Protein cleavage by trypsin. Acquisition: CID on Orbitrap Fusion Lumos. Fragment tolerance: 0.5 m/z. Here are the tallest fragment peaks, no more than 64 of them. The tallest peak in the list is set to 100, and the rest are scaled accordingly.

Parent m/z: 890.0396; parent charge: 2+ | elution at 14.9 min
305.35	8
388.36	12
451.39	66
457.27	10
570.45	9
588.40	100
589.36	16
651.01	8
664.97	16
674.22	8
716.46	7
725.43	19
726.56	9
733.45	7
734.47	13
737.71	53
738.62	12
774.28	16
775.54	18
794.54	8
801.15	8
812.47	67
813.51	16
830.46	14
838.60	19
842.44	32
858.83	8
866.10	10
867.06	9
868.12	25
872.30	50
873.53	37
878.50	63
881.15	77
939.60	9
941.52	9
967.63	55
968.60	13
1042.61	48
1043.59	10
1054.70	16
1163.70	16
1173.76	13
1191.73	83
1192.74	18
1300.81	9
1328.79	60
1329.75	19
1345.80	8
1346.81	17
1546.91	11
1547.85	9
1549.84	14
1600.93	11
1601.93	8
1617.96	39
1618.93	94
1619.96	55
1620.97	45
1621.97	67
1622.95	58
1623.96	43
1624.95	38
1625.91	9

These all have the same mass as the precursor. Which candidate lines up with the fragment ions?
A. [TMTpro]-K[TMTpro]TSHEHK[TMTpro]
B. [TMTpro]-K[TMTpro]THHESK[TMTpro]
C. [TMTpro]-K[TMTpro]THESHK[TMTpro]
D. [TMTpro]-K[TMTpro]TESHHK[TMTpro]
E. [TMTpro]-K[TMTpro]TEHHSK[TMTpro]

Candidate D. Match counts for b and y ions: 9 for A, 7 for B, 9 for C, 13 for D and 9 for E.

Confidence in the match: 0.99
What each peak is:
451.39  y1
570.45  y2-H2O
588.40  y2
589.36  y2 13C
664.97  b6++
725.43  y3
726.56  y3 13C
737.71  b1
738.62  b1 13C
794.54  y4-H2O
812.47  y4
813.51  y4 13C
838.60  b2
881.15  precursor-H2O++
939.60  a3
941.52  y5
967.63  b3
968.60  b3 13C
1042.61  y6
1043.59  y6 13C
1054.70  b4
1163.70  a5
1173.76  b5-H2O
1191.73  b5
1192.74  b5 13C
1300.81  a6
1328.79  b6
1329.75  b6 13C